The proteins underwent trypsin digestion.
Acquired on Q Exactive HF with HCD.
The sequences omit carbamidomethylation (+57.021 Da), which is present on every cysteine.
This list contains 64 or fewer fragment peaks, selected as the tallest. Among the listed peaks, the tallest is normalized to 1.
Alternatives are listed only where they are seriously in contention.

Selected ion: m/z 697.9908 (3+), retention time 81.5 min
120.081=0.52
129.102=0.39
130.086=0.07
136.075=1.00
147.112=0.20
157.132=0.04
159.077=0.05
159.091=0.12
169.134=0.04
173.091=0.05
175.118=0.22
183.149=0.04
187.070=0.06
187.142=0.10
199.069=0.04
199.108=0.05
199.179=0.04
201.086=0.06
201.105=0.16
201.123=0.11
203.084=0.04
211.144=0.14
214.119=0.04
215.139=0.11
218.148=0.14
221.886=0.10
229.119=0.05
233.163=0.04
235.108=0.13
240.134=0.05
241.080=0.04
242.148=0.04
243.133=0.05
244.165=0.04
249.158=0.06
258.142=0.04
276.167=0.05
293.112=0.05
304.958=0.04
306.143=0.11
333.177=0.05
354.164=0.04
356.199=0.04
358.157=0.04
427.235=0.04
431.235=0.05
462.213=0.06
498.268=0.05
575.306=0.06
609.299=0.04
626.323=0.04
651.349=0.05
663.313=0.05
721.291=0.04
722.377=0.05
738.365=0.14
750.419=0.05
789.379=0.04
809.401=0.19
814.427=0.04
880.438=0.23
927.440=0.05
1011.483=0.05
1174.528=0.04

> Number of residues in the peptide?
It has 19 residues.

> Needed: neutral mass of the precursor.
The calculation (m/z − 1.00728) × 3 returns 2090.951 Da.

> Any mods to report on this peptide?
Yes: deamidation on N17.

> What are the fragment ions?
* 147.112 = y1 +K
* 218.148 = y2 +A
* 333.177 = y3 +N[Deamidated]
* 462.213 = y4 +E
* 575.306 = y5 +I
* 738.365 = y6 +Y
* 809.401 = y7 +A
* 880.438 = y8 +A
* 1011.483 = y9 +M
* 1174.528 = y10 +Y
* 214.119 = b2 +VN
* 626.323 = b7
* 789.379 = b8 +Y
* 129.102 = y1-H2O
* 130.086 = y1-NH3
* 201.123 = y2-NH3
* 609.299 = b7-NH3
* 159.077 = int(N[Deamidated]A-CO)
* 187.070 = int(N[Deamidated]A)
* 203.084 = int(MA)
* 215.139 = int(IE-CO)
* 235.108 = int(AY)
* 243.133 = int(IE)
* 293.112 = int(YE)
* 306.143 = int(AAY)
* 358.157 = int(IEN[Deamidated])
* 136.075 = Y immonium

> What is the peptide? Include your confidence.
{"VNAQAAAYEYMAAYIEN[Deamidated]AK": 0.99}

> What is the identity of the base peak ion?
m/z 136.075 is due to Y immonium, that is, the immonium ion of tyrosine.

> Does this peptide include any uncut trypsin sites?
None present.

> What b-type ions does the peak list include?
b2, b7 and b8.